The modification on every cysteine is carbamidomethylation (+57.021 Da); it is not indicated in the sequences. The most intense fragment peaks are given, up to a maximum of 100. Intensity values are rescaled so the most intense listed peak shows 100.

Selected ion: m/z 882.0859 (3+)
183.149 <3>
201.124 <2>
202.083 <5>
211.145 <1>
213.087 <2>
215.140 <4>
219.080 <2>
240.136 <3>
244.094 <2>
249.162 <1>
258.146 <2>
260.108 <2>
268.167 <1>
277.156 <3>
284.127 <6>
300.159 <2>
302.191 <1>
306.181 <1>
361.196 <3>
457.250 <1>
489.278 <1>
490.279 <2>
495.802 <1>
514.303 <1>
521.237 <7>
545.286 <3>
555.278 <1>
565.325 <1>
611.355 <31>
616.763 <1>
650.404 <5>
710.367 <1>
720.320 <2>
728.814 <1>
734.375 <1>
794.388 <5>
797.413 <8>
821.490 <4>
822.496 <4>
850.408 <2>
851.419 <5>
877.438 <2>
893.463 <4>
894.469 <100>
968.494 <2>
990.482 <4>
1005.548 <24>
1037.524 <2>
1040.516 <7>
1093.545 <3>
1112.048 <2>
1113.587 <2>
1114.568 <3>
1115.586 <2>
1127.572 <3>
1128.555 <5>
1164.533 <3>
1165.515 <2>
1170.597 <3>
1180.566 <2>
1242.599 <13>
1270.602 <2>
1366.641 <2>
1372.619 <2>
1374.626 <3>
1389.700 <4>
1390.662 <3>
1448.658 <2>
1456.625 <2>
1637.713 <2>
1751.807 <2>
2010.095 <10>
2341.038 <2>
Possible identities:
  ELSGPGFDHNFCLYLPGEPPLER (0.90)
Calculated monoisotopic mass: 2643.2428 Da
Mass error: -2.6 ppm
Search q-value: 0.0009
Matched peaks: [(514.303, "y4"), (611.355, "y5"), (306.181, "y5++"), (797.413, "y7"), (894.469, "y8"), (1637.713, "b14"), (877.438, "y8-NH3"), (1456.625, "b13-H2O"), (728.814, "b13-H2O++"), (215.140, "a2"), (183.149, "LP-CO internal"), (201.124, "LS internal"), (211.145, "LP internal"), (240.136, "LSG-H2O internal"), (249.162, "LY-CO internal"), (258.146, "LSG internal"), (268.167, "LPG internal"), (277.156, "LY internal"), (284.127, "PGE internal")]

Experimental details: Sample source (organism): Danio rerio. Recorded for this sample: material: regenerating mandible tissue. The peptides come from proteins digested with trypsin. Data acquired on Q Exactive HF. Where isotope peaks gave a fragment's charge, it was converted to its singly charged m/z.